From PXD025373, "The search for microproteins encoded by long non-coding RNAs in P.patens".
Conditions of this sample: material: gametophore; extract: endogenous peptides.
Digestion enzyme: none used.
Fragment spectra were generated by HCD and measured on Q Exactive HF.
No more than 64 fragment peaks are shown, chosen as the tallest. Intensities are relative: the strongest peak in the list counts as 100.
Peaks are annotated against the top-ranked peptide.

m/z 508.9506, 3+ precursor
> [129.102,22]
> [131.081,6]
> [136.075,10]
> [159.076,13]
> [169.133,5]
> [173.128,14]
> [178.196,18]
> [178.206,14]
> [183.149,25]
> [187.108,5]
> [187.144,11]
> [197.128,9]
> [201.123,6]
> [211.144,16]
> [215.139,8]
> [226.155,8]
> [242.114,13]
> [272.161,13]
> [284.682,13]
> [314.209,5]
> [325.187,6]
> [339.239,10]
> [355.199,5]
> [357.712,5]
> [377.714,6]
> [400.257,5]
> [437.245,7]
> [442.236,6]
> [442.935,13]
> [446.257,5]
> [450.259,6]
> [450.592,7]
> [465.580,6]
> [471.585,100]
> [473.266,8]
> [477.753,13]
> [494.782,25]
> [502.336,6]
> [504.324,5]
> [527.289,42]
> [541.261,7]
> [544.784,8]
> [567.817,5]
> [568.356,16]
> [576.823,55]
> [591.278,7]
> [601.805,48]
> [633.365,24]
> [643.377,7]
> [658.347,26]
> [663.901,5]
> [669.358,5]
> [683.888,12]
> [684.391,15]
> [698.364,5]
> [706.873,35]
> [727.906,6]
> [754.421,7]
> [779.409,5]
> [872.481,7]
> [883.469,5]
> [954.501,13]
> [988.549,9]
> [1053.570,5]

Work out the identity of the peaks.
502.34 is y5, 754.42 is y7, 377.71 is y7 2+, 883.47 is y8, 442.24 is y8 2+, 954.50 is y9, 477.75 is y9 2+, 1053.57 is y10, 527.29 is y10 2+, 576.82 is y11 2+, 633.37 is y12 2+, 683.89 is y13 2+, 159.08 is b2, 129.10 is y1-H2O, 567.82 is y11-H2O 2+, 242.11 is b3-H2O, 355.20 is b4-H2O, 131.08 is a2, 314.21 is int(TLV), 684.39 is y13 2+ iso1

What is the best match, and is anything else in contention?
ASTLVVAEHDGGKLK (high)
Likely interfering peptide: IPINTDASADKKPVG [z=3] - 211.14 is b2, 272.16 is y3, 400.26 is y4, 643.38 is y6, 872.48 is y9